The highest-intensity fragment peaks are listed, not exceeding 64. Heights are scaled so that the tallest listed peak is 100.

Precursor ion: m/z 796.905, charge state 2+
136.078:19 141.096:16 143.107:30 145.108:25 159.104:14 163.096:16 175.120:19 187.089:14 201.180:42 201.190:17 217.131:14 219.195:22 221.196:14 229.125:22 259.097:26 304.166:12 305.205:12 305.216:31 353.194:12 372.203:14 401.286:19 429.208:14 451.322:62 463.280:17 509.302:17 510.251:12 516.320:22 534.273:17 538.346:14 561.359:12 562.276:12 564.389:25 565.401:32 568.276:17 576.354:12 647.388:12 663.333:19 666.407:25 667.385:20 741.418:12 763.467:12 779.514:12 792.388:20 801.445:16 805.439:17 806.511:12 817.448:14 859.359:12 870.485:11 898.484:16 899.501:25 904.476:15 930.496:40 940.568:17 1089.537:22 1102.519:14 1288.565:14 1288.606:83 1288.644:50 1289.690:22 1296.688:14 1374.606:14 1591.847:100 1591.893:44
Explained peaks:
- 175.120: y1
- 401.286: y3
- 516.320: y4
- 663.333: b3
- 792.388: b4
- 801.445: y7
- 930.496: y8
- 1102.519: y10
Peptide: [+304.2054]-WGDEGLDDIIR
ID confidence: 90%
Chemical formula: C63[13C]7H109N18[15N]O23 | Explained intensity: 12% | Backbone bonds with an ion: 6 of 10 | Observed mass: 1591.795 Da | Stretches of unproven order: G2-D3, G5-D7

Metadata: Organism(s): Arachis hypogaea. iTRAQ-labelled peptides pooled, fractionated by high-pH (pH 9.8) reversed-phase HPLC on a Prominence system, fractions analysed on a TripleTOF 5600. Experimental condition: run type: fraction series; material: shell; extract: high-pH reversed-phase peptide fraction; itraq channels: mixed treatment conditions. The digesting enzyme was trypsin. For these measurements the instrument was TripleTOF 5600.